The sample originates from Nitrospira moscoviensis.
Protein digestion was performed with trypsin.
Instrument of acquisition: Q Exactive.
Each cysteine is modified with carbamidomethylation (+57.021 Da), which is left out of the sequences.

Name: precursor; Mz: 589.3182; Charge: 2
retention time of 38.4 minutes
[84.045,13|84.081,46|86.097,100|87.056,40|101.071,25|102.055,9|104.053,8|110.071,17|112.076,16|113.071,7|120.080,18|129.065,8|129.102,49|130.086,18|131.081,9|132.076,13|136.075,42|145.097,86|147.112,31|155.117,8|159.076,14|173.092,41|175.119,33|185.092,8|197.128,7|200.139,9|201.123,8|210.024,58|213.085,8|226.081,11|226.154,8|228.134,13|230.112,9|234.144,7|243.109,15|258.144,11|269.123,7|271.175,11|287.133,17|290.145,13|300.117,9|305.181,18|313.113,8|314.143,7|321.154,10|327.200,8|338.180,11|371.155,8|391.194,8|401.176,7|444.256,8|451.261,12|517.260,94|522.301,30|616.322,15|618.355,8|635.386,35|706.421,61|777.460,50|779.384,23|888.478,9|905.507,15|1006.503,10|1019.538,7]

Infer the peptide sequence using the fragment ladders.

The precursor m/z of 589.3182 at charge 2+ translates to a neutral mass of 1176.622 Da.

y series, C-terminal residue first, counted from water plus a proton (19.018):
y1 175.119: +156.101 = R
y2 338.180: +163.061 = Y
y3 451.261: +113.081 = L/I
y4 522.301: +71.040 = A
y5 635.386: +113.085 = L/I
y6 706.421: +71.035 = A
y7 777.460: +71.039 = A
y8 905.507: +128.047 = Q
Delta (MH+ - last y): 272.12 = an unassigned stretch

From the N-terminus, the b series, with one proton (1.007) as its origin:
b2 159.076: +158.069 = maybe A + S, or G + T; order not shown
b4 401.176: +242.100 = maybe N + Q; order not shown

Between the cleavages of b 159.076 and y 905.507, by the precursor mass: 114.05 = N

Combined: {158.069}NQAALALYR. These steps give only the mass of each gap. Any L could be I.

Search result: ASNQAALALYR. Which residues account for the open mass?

AS accounts for the 158.069 gap (calc. 158.069).
The peptide's calculated mass is 1176.625 Da.

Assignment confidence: 99%
Fragment ions: 86.097 = Imm-L/I | 706.421 = y6+ | 777.460 = y7+ | 136.075 = Imm-Y | 87.056 = Imm-N | 635.386 = y5+ | 175.119 = y1+ | 522.301 = y4+ | 101.071 = Imm-Q | 905.507 = y8+ | 159.076 = b2+ | 84.045 = Imm-Q-NH3 | 451.261 = y3+ | 338.180 = y2+ | 321.154 = y2-NH3+ | 131.081 = a2+ | 618.355 = y5-NH3+ | 327.200 = internal AALA | 314.143 = internal NQA | 401.176 = b4+
Likely co-fragmented peptide: TAGGIYVPDSAK, charge 2, m/z 589.80; its peaks: 147.112 = y1+ | 173.092 = b2+ | 230.112 = b3+ | 287.133 = b4+ | 305.181 = y3+ | 517.260 = y5+